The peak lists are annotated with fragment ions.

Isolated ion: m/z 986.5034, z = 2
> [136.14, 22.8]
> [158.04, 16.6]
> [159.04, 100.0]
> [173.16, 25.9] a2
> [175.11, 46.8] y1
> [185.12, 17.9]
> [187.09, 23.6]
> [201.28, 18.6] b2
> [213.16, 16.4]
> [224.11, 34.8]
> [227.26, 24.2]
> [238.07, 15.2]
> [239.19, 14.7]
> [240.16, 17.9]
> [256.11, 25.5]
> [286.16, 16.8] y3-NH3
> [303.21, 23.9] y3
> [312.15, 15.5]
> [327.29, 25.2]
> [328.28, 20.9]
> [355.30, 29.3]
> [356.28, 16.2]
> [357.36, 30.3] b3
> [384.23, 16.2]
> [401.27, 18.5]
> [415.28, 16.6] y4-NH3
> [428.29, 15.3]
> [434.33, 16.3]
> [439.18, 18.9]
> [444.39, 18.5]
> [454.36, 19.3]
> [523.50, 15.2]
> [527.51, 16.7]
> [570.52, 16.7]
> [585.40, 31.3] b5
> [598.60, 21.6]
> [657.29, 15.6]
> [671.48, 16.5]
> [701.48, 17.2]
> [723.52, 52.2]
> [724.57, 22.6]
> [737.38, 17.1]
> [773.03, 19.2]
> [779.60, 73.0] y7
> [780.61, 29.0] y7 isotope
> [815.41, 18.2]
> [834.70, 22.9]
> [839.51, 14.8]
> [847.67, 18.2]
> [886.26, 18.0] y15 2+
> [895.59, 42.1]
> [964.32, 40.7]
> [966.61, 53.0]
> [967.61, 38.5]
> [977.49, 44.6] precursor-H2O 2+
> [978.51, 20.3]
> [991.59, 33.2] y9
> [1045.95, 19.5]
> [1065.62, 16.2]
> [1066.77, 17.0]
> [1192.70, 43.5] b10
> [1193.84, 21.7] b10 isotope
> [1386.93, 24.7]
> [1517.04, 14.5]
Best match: ISRVEFTFPDFVTEGAR with an M+1 precursor (confidence 80%); alternatively another sequence or form (confidence 20%)
Neutral mass: 1970.992 Da (M+1 peak)

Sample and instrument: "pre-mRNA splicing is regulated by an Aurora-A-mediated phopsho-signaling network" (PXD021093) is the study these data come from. The biological source of the sample is Homo sapiens. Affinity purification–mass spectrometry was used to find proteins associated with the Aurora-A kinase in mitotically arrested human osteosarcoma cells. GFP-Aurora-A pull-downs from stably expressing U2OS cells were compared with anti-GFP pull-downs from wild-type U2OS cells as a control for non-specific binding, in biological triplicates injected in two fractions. Sample details: strain: U2OS; material: whole cell extract; treatment: paclitaxel (mitotic arrest); dose: 1 µg/ml; time: 18 h; extract: anti-GFP affinity purification, on-bead digest. Peptides were produced with trypsin as the protease. The instrument was Orbitrap Fusion. MS2 resolution: low (0.5 m/z tolerance).